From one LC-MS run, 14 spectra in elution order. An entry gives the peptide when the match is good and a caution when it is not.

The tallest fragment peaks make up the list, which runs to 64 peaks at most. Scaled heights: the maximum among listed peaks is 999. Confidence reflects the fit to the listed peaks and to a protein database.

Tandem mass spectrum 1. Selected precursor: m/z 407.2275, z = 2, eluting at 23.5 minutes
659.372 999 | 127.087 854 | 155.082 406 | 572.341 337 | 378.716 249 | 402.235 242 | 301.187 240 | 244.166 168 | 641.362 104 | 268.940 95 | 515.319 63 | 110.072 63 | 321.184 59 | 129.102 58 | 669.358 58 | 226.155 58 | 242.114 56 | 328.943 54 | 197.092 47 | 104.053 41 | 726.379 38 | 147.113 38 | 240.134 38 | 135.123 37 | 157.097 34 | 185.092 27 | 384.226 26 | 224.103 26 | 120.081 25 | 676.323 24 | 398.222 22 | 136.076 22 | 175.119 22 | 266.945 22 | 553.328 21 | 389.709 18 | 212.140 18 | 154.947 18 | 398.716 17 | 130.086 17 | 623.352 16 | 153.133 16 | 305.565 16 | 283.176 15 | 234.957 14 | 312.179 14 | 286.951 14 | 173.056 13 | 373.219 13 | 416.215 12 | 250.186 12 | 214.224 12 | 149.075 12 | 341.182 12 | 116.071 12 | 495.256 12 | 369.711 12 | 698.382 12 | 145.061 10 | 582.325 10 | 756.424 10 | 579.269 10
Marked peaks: 127.09 -> a2 | 129.10 -> y1-H2O | 130.09 -> y1-NH3 | 145.06 -> internal SG | 147.11 -> y1 | 155.08 -> b2 | 157.10 -> internal PS-CO | 185.09 -> internal PS | 224.10 -> b3-H2O | 226.16 -> y2-H2O | 242.11 -> b3 | 244.17 -> y2 | 283.18 -> y3-H2O | 301.19 -> y3 | 321.18 -> y7-H2O 2+ | 369.71 -> y8-H2O 2+ | 378.72 -> y8 2+ | 384.23 -> y4-H2O | 398.22 -> prec-H2O 2+ | 398.72 -> prec-NH3 2+ | 402.24 -> y4 | 495.26 -> b6-H2O | 515.32 -> y5 | 572.34 -> y6 | 641.36 -> y7-H2O | 659.37 -> y7 | 756.42 -> y8
Call: GPSGLTGPK - firm, 99%
Precursor mass error: +1.5 ppm | Bonds covered: 8 of 8 | Precursor neutral mass: 812.440 Da

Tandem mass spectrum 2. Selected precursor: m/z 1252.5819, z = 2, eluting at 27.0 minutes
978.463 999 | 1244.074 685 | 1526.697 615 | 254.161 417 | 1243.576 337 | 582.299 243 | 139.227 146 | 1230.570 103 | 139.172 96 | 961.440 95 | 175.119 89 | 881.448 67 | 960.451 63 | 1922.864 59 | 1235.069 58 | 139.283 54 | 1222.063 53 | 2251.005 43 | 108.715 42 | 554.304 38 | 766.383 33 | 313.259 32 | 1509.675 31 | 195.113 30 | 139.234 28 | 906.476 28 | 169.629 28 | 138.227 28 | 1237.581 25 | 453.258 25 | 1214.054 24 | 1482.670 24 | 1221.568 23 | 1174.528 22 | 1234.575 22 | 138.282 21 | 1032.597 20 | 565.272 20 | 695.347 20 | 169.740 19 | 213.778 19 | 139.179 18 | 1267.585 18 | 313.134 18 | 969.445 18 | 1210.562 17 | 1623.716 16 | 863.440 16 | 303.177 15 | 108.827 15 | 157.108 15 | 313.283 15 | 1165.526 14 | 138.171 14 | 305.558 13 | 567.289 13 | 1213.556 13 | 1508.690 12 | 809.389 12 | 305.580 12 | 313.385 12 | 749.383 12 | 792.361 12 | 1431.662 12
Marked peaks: 157.11 -> y1-H2O | 175.12 -> y1 | 254.16 -> b2 | 303.18 -> y2 | 453.26 -> b5 | 554.30 -> a6 | 565.27 -> b6-NH3 | 567.29 -> y4 | 582.30 -> b6 | 695.35 -> y5 | 766.38 -> b8 | 792.36 -> y6-NH3 | 809.39 -> y6 | 863.44 -> b9 | 960.45 -> b10-H2O | 961.44 -> b10-NH3 | 969.45 -> b19 2+ | 978.46 -> b10 | 1165.53 -> b22 2+ | 1174.53 -> y22 2+ | 1210.56 -> y9 | 1237.58 -> b13 | 1243.58 -> prec-H2O 2+ | 1244.07 -> prec-NH3 2+ | 1267.59 -> y10 | 1431.66 -> b15 | 1508.69 -> y13-H2O | 1509.68 -> y13-NH3 | 1526.70 -> y13 | 1623.72 -> y14-H2O | 1922.86 -> y17 | 2251.01 -> y21
Call: RPGAAEPSPDGTTGHTYNQYTQR - firm, 99%
Precursor mass error: +0.6 ppm | Bonds covered: 15 of 22 | Precursor neutral mass: 2503.149 Da

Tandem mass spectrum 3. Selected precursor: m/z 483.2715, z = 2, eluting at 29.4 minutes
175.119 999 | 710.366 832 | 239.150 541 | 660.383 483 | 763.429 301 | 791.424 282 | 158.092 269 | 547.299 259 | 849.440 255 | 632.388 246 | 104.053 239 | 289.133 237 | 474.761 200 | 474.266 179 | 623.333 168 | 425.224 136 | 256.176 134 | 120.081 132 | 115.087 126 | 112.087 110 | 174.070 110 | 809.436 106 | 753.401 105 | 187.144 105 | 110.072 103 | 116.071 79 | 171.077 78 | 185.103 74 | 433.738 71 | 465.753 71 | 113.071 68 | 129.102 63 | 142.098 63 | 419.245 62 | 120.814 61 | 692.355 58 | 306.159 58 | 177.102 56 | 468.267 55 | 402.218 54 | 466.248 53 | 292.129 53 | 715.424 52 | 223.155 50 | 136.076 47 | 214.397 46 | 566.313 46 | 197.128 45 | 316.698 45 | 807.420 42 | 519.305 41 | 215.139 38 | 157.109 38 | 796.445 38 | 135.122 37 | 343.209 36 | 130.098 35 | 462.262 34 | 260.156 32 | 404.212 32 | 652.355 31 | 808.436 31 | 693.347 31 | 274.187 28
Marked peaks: 104.05 -> imm. M | 112.09 -> imm. R-NH3 | 120.08 -> imm. F | 157.11 -> y1-H2O | 158.09 -> y1-NH3 | 175.12 -> y1 | 239.15 -> b2-NH3 | 256.18 -> b2 | 289.13 -> y2-NH3 | 292.13 -> internal SGF | 306.16 -> y2 | 343.21 -> b3 | 402.22 -> y3-NH3 | 419.25 -> y3 | 425.22 -> y7-NH3 2+ | 433.74 -> y7 2+ | 474.27 -> prec-H2O 2+ | 474.76 -> prec-NH3 2+ | 519.31 -> a5 | 547.30 -> b5 | 566.31 -> y4 | 623.33 -> y5 | 632.39 -> a6 | 660.38 -> b6 | 692.36 -> y6-H2O | 693.35 -> y6-H2O M+1 | 710.37 -> y6 | 763.43 -> a7 | 791.42 -> b7 | 849.44 -> y7-NH3
Call: VRSGFLMR - firm, 99%
Precursor mass error: +0.8 ppm | Bonds covered: 7 of 7 | Precursor neutral mass: 964.528 Da

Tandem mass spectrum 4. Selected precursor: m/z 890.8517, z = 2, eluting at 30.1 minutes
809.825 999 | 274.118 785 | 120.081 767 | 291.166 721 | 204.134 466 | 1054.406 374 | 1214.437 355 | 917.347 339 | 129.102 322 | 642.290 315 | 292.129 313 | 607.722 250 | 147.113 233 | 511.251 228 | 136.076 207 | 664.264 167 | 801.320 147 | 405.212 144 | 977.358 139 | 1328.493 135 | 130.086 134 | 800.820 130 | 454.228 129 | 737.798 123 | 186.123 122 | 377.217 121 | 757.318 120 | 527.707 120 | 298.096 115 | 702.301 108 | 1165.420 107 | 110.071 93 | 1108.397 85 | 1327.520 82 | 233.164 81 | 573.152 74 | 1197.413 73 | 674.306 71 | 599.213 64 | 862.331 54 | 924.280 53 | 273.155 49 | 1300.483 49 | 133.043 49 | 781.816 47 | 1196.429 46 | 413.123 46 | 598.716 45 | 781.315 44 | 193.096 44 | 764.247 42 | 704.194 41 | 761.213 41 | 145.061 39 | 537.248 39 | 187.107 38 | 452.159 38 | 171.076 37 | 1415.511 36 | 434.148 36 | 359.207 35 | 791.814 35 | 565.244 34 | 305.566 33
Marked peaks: none
Call: unassigned
Precursor neutral mass: 1779.689 Da

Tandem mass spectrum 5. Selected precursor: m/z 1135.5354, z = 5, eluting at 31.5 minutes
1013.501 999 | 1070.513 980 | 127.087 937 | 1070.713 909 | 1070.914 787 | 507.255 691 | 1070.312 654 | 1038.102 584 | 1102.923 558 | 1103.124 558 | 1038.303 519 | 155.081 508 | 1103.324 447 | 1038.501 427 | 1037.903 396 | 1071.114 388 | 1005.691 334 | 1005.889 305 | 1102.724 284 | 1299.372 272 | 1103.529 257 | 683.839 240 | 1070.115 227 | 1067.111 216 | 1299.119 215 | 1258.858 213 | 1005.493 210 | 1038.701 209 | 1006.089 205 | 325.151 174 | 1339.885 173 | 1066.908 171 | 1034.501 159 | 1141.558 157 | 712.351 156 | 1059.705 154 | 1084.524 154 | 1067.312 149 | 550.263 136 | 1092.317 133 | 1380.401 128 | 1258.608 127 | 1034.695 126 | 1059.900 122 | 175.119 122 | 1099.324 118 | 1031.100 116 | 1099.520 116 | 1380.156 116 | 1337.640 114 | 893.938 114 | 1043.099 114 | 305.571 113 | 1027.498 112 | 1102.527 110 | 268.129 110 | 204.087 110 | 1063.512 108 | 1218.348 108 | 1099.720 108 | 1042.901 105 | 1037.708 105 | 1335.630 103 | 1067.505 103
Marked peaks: none
Call: no peptide assigned
Precursor neutral mass: 5672.641 Da

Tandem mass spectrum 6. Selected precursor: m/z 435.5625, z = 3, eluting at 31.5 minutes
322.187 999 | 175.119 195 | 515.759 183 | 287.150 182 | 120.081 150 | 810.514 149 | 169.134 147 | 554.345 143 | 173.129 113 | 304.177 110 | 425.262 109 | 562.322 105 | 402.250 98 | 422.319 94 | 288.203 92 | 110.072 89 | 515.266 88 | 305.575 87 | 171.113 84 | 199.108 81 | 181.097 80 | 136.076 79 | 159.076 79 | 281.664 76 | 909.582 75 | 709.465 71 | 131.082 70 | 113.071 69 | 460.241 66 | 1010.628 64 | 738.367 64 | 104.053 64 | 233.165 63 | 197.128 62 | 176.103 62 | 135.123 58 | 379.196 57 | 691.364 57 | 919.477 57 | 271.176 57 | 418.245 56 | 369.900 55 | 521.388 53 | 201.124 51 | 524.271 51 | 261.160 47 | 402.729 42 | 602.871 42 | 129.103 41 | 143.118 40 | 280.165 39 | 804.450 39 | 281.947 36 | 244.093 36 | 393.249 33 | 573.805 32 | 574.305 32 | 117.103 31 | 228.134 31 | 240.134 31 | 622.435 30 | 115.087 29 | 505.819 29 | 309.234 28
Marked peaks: 110.07 -> imm. H | 131.08 -> a2 | 159.08 -> b2 | 175.12 -> y1 | 240.13 -> b3-H2O | 271.18 -> y2-NH3 | 281.66 -> y4 2+ | 288.20 -> y2 | 402.73 -> y6 2+ | 425.26 -> y3 | 460.24 -> y7 2+ | 515.27 -> y8-H2O 2+ | 515.76 -> y8-NH3 2+ | 524.27 -> y8 2+ | 562.32 -> y4 | 573.81 -> y9 2+ | 574.31 -> y9 2+ M+1 | 691.36 -> y5 | 804.45 -> y6 | 919.48 -> y7
Call: GTVQDLEHHLR - firm, 99%
Precursor mass error: +1.8 ppm | Bonds covered: 9 of 10 | Precursor neutral mass: 1303.666 Da

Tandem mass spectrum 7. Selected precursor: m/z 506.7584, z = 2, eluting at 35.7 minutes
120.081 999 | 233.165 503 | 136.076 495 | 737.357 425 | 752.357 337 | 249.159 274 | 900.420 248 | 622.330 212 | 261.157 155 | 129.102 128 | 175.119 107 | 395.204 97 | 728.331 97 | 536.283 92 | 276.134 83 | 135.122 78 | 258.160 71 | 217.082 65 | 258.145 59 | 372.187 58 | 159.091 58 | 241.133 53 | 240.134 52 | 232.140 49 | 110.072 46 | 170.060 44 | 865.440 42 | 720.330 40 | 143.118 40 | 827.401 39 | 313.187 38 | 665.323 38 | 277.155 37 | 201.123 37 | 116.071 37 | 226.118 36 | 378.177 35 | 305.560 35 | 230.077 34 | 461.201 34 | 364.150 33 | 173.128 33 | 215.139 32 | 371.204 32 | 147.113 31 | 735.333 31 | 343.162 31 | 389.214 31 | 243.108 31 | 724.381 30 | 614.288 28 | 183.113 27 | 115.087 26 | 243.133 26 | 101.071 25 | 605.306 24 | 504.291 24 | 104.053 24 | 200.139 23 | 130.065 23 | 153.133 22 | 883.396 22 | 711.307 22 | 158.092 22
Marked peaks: 101.07 -> imm. Q | 120.08 -> imm. F | 129.10 -> y1-H2O | 147.11 -> y1 | 233.17 -> a2 | 261.16 -> b2 | 364.15 -> internal SEF | 371.20 -> y3-H2O | 372.19 -> y3-NH3 | 389.21 -> y3 | 536.28 -> y4 | 665.32 -> y5 | 735.33 -> b6-NH3 | 752.36 -> b6 | 865.44 -> y7
Call: FLSEFQNK - firm, 99%
Precursor mass error: -0.3 ppm | Bonds covered: 7 of 7 | Precursor neutral mass: 1011.502 Da

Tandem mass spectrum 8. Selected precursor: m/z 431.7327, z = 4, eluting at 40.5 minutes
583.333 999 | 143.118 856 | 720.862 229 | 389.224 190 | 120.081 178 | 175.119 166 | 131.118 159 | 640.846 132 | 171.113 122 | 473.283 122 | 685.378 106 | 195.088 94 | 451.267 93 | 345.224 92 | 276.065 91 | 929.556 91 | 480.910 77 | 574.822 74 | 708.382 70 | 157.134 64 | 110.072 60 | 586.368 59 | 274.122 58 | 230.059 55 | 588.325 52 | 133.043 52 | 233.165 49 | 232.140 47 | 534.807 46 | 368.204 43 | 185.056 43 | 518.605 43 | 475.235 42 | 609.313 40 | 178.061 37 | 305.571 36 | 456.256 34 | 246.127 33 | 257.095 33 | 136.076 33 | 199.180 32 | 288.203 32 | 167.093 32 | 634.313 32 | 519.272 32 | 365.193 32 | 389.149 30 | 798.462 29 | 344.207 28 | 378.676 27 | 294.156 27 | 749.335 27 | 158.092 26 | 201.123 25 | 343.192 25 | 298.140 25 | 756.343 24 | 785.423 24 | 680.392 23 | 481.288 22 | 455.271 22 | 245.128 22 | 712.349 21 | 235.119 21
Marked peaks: 110.07 -> imm. H | 133.04 -> imm. C(cam) | 136.08 -> imm. Y | 143.12 -> a2 | 158.09 -> y1-NH3 | 171.11 -> b2 | 175.12 -> y1 | 235.12 -> internal PH | 246.13 -> internal LC(+57.02)-CO | 274.12 -> internal LC(+57.02) | 276.07 -> internal C(+57.02)D | 288.20 -> y2 | 343.19 -> y5 2+ | 368.20 -> internal PNR | 389.15 -> internal LC(+57.02)D | 389.22 -> y9 3+ | 451.27 -> y3 | 480.91 -> y11 3+ | 481.29 -> internal PNRL | 518.61 -> y12 3+ | 534.81 -> y8 2+ | 574.82 -> y9-NH3 2+ | 583.33 -> y9 2+ | 588.33 -> y4 | 640.85 -> y10 2+ | 685.38 -> y5 | 712.35 -> y11-NH3 2+ | 720.86 -> y11 2+ | 798.46 -> y6
Call: GLLC(+57.02)DPNRLPHYLR - firm, 99%
Precursor mass error: +1.7 ppm | Bonds covered: 11 of 13 | Precursor neutral mass: 1722.902 Da

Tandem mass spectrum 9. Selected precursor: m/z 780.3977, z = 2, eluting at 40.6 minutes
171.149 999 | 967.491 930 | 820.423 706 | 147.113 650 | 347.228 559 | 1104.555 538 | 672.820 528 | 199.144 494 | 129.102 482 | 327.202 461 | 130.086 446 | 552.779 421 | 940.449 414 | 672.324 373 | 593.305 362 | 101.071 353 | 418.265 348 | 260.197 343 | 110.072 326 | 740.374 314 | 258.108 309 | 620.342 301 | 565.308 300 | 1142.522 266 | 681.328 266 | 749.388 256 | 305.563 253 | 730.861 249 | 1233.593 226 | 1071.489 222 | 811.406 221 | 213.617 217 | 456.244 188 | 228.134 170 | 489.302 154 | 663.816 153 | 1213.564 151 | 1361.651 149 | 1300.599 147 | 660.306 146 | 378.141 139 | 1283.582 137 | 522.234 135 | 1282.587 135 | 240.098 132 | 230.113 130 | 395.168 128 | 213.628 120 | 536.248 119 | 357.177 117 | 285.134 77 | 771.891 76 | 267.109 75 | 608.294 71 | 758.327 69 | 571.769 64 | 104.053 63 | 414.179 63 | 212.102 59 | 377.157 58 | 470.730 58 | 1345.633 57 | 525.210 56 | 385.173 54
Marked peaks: 101.07 -> imm. Q | 104.05 -> imm. M | 110.07 -> imm. H | 129.10 -> y1-H2O | 130.09 -> y1-NH3 | 147.11 -> y1 | 171.15 -> a2 | 199.14 -> b2 | 212.10 -> internal AAS-H2O | 228.13 -> internal VQ | 230.11 -> internal AAS | 240.10 -> internal QE-H2O | 258.11 -> internal QE | 260.20 -> y2 | 267.11 -> internal EH | 285.13 -> internal HF | 327.20 -> b3 | 347.23 -> y3 | 357.18 -> internal VQE | 377.16 -> internal QEH-H2O | 395.17 -> internal QEH | 414.18 -> internal EHF | 418.27 -> y4 | 456.24 -> b4 | 470.73 -> b8 2+ | 489.30 -> y5 | 536.25 -> b9 2+ | 552.78 -> y10 2+ | 565.31 -> a5 | 571.77 -> b10 2+ | 593.31 -> b5 | 608.29 -> y11-H2O 2+ | 620.34 -> y6 | 672.32 -> y12-H2O 2+ | 672.82 -> y12-NH3 2+ | 681.33 -> y12 2+ | 730.86 -> y13 2+ | 740.37 -> b6 | 749.39 -> y7 | 771.89 -> prec-NH3 2+ | 811.41 -> b7 | 820.42 -> y8 | 940.45 -> b8 | 967.49 -> y9 | 1071.49 -> b9 | 1104.56 -> y10 | 1142.52 -> b10 | 1213.56 -> b11 | 1233.59 -> y11 | 1282.59 -> b12-H2O | 1283.58 -> b12-H2O M+1 | 1300.60 -> b12 | 1361.65 -> y12
Call: VVQEHFAEMAASLK - firm, 99%
Precursor mass error: -0.3 ppm | Bonds covered: 13 of 13 | Precursor neutral mass: 1558.781 Da

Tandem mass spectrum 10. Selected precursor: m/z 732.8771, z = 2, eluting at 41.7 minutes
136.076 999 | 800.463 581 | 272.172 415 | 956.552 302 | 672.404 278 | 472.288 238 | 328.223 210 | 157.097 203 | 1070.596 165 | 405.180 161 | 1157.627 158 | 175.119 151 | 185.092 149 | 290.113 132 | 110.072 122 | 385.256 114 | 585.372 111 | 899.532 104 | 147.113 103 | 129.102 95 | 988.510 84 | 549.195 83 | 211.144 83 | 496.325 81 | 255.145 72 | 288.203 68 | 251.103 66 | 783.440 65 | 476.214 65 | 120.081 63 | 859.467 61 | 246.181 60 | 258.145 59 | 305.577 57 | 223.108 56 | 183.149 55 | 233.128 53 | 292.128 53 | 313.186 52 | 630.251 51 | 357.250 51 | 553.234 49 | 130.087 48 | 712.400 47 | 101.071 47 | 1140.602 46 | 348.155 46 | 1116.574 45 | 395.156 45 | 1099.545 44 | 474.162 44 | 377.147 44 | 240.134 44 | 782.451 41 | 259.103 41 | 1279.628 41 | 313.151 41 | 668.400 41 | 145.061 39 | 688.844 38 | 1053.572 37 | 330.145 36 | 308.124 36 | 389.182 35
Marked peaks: 101.07 -> imm. Q | 129.10 -> internal GV-CO | 136.08 -> imm. Y | 145.06 -> b2 | 157.10 -> internal GV | 175.12 -> y1 | 183.15 -> internal LP-CO | 211.14 -> internal LP | 223.11 -> internal SY-CO | 251.10 -> internal SY | 255.15 -> y2-NH3 | 259.10 -> internal SNG | 272.17 -> y2 | 290.11 -> b3-H2O | 308.12 -> b3 | 377.15 -> b4-H2O | 385.26 -> y3 | 395.16 -> b4 | 472.29 -> y4 | 549.20 -> b6-NH3 | 585.37 -> y5 | 672.40 -> y6 | 782.45 -> y7-H2O | 783.44 -> y7-NH3 | 800.46 -> y7 | 899.53 -> y8 | 956.55 -> y9 | 1053.57 -> y10-NH3 | 1070.60 -> y10 | 1140.60 -> y11-NH3 | 1157.63 -> y11
Call: GSYSNGVQSLSLPR - firm, 99%
Precursor mass error: +1.9 ppm | Bonds covered: 12 of 13 | Precursor neutral mass: 1463.740 Da

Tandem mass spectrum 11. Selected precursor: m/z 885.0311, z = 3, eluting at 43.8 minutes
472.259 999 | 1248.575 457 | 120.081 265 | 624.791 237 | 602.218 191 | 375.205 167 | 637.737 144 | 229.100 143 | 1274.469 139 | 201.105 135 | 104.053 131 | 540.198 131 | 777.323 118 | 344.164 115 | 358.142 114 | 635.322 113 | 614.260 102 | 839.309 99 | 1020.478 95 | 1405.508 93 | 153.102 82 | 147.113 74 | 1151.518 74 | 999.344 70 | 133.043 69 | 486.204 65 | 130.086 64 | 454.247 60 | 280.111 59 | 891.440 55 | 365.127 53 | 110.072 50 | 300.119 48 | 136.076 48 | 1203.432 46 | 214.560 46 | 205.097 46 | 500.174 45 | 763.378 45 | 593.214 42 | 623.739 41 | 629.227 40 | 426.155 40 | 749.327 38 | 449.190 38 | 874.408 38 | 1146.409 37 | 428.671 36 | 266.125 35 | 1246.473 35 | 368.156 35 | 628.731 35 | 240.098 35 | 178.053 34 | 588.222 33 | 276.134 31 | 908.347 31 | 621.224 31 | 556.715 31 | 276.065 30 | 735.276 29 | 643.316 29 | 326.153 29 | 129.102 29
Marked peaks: 104.05 -> imm. M | 110.07 -> imm. H | 120.08 -> imm. F | 129.10 -> y1-H2O | 130.09 -> y1-NH3 | 133.04 -> imm. C(cam) | 136.08 -> imm. Y | 147.11 -> y1 | 201.11 -> internal MP-CO | 205.10 -> internal FG | 229.10 -> internal MP | 266.13 -> b3 | 276.07 -> internal DC(+57.02) | 276.13 -> internal FGA | 300.12 -> internal PSD | 326.15 -> internal PPM | 358.14 -> internal PME | 365.13 -> internal C(+57.02)FG | 375.21 -> y3 | 426.16 -> b4 | 454.25 -> y4-H2O | 472.26 -> y4 | 486.20 -> internal PMEQ | 500.17 -> b9 2+ | 540.20 -> b5 | 593.21 -> b11-H2O 2+ | 602.22 -> b11 2+ | 614.26 -> internal PMEQQ | 624.79 -> y10 2+ | 628.73 -> b12-H2O 2+ | 629.23 -> b12-NH3 2+ | 635.32 -> y5 | 637.74 -> b12 2+ | 763.38 -> y6 | 777.32 -> internal PMEQQY | 839.31 -> b8 | 874.41 -> y7-NH3 | 891.44 -> y7 | 999.34 -> b9 | 1020.48 -> y8 | 1146.41 -> b10 | 1151.52 -> y9 | 1203.43 -> b11 | 1246.47 -> a12 | 1248.58 -> y10 | 1274.47 -> b12 | 1405.51 -> b13
Call: AGHC(+57.02)NPSDC(+57.02)FGAMPMEQQYPPMK - firm, 99%
Precursor mass error: +1.0 ppm | Bonds covered: 17 of 22 | Precursor neutral mass: 2652.071 Da

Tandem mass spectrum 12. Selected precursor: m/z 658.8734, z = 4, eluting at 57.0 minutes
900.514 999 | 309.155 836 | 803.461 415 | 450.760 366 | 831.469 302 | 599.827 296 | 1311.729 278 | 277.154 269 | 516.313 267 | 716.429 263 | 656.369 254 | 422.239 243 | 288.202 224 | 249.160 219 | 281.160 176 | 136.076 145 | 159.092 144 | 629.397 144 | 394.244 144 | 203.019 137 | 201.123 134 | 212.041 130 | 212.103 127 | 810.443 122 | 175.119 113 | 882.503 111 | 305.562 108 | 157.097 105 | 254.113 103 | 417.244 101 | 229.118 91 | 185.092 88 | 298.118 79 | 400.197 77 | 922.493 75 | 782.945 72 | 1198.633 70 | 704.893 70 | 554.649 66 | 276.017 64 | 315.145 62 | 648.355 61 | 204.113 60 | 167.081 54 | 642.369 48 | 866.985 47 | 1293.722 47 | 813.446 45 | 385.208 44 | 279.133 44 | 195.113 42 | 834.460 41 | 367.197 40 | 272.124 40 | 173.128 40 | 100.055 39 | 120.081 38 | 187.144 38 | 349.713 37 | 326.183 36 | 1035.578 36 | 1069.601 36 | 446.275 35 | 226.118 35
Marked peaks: 136.08 -> imm. Y | 157.10 -> internal PS-CO | 167.08 -> internal PS-H2O | 173.13 -> internal IS-CO | 175.12 -> y1 | 185.09 -> internal PS | 195.11 -> internal PP | 201.12 -> internal IS | 212.10 -> internal PN | 229.12 -> internal VE | 249.16 -> a2 | 254.11 -> internal PSS-H2O | 272.12 -> internal PSS | 277.15 -> b2 | 288.20 -> y2 | 309.16 -> internal PPN | 349.71 -> y6-H2O 2+ | 385.21 -> internal LPSS | 417.24 -> y3 | 422.24 -> internal IPPN | 450.76 -> y8 2+ | 516.31 -> y4 | 599.83 -> b10 2+ | 629.40 -> y5 | 656.37 -> b11 2+ | 704.89 -> b12 2+ | 716.43 -> y6 | 803.46 -> y7 | 810.44 -> b14 2+ | 866.99 -> b15 2+ | 882.50 -> y8-H2O | 900.51 -> y8 | 1069.60 -> b9 | 1293.72 -> b11-H2O | 1311.73 -> b11
Call: LYISKDHLVEIPPNLPSSLVELR - firm, 99%
Precursor mass error: +0.3 ppm | Bonds covered: 14 of 22 | Precursor neutral mass: 2631.464 Da

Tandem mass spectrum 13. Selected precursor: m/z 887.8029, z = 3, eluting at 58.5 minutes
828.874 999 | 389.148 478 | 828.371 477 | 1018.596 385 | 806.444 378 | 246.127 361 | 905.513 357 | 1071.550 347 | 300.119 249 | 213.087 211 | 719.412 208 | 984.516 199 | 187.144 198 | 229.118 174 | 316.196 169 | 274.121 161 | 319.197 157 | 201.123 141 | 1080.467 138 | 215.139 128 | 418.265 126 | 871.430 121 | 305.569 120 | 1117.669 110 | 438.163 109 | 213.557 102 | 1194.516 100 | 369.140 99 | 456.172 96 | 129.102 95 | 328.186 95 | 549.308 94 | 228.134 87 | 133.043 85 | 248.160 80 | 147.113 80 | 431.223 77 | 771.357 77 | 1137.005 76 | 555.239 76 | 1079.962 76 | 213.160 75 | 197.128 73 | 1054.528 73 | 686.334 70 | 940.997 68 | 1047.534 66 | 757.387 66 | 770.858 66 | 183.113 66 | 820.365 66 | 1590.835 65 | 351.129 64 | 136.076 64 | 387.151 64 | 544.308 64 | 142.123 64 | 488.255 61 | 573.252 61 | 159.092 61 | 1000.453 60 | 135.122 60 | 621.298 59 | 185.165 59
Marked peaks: 129.10 -> y1-H2O | 147.11 -> y1 | 201.12 -> y4-NH3 2+ | 228.13 -> a3 | 248.16 -> y2 | 300.12 -> internal SPD | 319.20 -> y3 | 387.15 -> internal SPDS | 418.27 -> y4 | 549.31 -> y5 | 573.25 -> internal PDSSSV | 719.41 -> y7 | 757.39 -> b7 | 806.44 -> y8 | 871.43 -> b8 | 905.51 -> y9 | 984.52 -> b9 | 1018.60 -> y10 | 1054.53 -> b10-NH3 | 1071.55 -> b10 | 1117.67 -> y11 | 1590.84 -> y16
Call: TGPMKEINLSPDSSSVIVSGLMVATK - firm, 99%
Precursor mass error: +3.9 ppm | Bonds covered: 14 of 25 | Precursor neutral mass: 2660.387 Da

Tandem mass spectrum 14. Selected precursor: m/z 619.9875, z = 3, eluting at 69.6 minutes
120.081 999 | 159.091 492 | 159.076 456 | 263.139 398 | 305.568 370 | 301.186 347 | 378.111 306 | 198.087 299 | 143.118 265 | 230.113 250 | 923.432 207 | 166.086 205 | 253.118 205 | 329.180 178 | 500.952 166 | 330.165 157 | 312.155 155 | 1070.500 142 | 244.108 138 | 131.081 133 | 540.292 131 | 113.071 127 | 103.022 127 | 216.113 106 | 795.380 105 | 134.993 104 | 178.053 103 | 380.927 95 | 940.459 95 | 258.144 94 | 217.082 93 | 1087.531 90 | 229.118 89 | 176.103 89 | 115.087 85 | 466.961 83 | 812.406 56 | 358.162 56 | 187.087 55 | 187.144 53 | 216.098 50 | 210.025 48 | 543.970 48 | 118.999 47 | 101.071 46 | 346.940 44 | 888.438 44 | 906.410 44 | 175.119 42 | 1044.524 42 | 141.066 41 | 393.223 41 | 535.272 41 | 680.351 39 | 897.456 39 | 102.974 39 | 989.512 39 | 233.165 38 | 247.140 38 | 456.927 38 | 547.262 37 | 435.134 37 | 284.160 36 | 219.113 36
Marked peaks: none
Call: no confident match
Precursor neutral mass: 1856.941 Da

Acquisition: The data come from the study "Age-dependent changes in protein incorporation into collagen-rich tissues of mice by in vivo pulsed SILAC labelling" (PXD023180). This sample is of Mus musculus origin. Recorded for this sample: treatment: pulsed SILAC heavy lysine diet. The peptides come from proteins digested with trypsin. Fragmentation was carried out by HCD.